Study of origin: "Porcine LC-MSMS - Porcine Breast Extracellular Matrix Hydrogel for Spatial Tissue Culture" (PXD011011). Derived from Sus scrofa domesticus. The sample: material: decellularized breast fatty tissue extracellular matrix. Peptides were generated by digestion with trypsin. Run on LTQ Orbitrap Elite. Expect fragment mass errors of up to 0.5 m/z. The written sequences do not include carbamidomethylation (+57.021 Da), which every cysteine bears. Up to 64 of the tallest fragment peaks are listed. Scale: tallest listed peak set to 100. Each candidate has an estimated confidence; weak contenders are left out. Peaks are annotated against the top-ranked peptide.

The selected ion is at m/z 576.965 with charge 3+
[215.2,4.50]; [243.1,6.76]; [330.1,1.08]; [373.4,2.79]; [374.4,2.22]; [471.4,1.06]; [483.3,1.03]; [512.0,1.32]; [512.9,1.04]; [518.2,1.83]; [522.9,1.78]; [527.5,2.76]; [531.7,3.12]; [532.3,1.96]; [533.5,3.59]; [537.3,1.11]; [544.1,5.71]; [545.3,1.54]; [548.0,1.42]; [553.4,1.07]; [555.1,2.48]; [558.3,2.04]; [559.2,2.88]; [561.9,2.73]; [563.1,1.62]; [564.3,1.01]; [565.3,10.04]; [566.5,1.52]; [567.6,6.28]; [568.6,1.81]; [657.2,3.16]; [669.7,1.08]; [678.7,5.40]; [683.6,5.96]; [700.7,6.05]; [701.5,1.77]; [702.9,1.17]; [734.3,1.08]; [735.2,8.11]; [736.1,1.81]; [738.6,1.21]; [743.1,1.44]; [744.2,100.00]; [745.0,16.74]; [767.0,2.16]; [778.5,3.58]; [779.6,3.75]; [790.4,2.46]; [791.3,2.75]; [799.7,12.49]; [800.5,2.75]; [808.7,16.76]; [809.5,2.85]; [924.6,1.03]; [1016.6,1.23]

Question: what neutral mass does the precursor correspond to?
1727.873 Da, which is the difference m/z − 1.00728 multiplied by 3.

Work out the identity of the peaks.
744.2 [y13++] | 808.7 [y14++] | 243.1 [b2] | 678.7 [b12++] | 790.4 [b14-H2O++] | 215.2 [a2] | 735.2 [y13-H2O++ or y13-NH3++] | 799.7 [b14++ or y14-H2O++]

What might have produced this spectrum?
IESSFAEHQTKPEIL (secure)

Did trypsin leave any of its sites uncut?
None present.

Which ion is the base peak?
m/z 744.2 is labelled y13++, which refers to the last 13 residues (SSFAEHQTKPEIL), charge 2+.